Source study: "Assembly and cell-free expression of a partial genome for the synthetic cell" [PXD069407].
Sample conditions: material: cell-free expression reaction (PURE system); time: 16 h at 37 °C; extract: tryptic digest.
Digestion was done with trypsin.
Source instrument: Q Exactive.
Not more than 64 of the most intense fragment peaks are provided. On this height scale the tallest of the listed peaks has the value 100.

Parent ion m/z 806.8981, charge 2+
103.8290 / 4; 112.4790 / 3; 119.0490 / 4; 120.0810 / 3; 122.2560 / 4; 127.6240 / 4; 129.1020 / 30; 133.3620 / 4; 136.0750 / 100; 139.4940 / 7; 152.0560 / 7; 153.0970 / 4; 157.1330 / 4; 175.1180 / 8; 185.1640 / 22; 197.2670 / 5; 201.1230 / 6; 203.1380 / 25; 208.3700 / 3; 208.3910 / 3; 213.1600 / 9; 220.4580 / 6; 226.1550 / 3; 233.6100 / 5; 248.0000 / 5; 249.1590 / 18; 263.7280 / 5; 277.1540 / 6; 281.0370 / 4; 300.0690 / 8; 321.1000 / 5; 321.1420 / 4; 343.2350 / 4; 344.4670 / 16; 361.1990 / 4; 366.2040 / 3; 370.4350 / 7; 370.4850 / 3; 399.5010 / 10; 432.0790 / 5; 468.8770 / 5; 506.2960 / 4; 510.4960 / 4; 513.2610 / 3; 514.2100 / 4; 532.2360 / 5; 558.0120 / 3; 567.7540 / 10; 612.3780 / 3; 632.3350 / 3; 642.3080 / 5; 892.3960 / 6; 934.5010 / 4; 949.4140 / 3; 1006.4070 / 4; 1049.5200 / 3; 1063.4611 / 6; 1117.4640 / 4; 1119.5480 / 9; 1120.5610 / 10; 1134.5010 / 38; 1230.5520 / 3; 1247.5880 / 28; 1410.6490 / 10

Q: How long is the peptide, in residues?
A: Number of residues: 15.

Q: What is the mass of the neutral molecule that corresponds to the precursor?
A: (m/z − 1.00728) × 2 = 1611.782 Da.

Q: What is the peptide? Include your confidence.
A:
  KPTDAESYGNAIYIA - firm

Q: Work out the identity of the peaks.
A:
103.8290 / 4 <?>; 112.4790 / 3 <?>; 119.0490 / 4 <?>; 120.0810 / 3 <?>; 122.2560 / 4 <?>; 127.6240 / 4 <?>; 129.1020 / 30 <?>; 133.3620 / 4 <?>; 136.0750 / 100 <imm. Y>; 139.4940 / 7 <?>; 152.0560 / 7 <?>; 153.0970 / 4 <?>; 157.1330 / 4 <?>; 175.1180 / 8 <?>; 185.1640 / 22 <?>; 197.2670 / 5 <?>; 201.1230 / 6 <?>; 203.1380 / 25 <y_2>; 208.3700 / 3 <?>; 208.3910 / 3 <?>; 213.1600 / 9 <?>; 220.4580 / 6 <?>; 226.1550 / 3 <b_2>; 233.6100 / 5 <?>; 248.0000 / 5 <?>; 249.1590 / 18 <int. IY-CO>; 263.7280 / 5 <?>; 277.1540 / 6 <int. IY>; 281.0370 / 4 <?>; 300.0690 / 8 <?>; 321.1000 / 5 <?>; 321.1420 / 4 <?>; 343.2350 / 4 <?>; 344.4670 / 16 <?>; 361.1990 / 4 <?>; 366.2040 / 3 <y_3>; 370.4350 / 7 <?>; 370.4850 / 3 <?>; 399.5010 / 10 <?>; 432.0790 / 5 <?>; 468.8770 / 5 <?>; 506.2960 / 4 <?>; 510.4960 / 4 <?>; 513.2610 / 3 <b_5>; 514.2100 / 4 <int. PTDAE>; 532.2360 / 5 <b_10++>; 558.0120 / 3 <?>; 567.7540 / 10 <b_11++>; 612.3780 / 3 <?>; 632.3350 / 3 <?>; 642.3080 / 5 <b_6>; 892.3960 / 6 <b_8>; 934.5010 / 4 <?>; 949.4140 / 3 <b_9>; 1006.4070 / 4 <?>; 1049.5200 / 3 <?>; 1063.4611 / 6 <b_10>; 1117.4640 / 4 <b_11-NH3>; 1119.5480 / 9 <?>; 1120.5610 / 10 <?>; 1134.5010 / 38 <b_11>; 1230.5520 / 3 <b_12-NH3>; 1247.5880 / 28 <b_12>; 1410.6490 / 10 <b_13>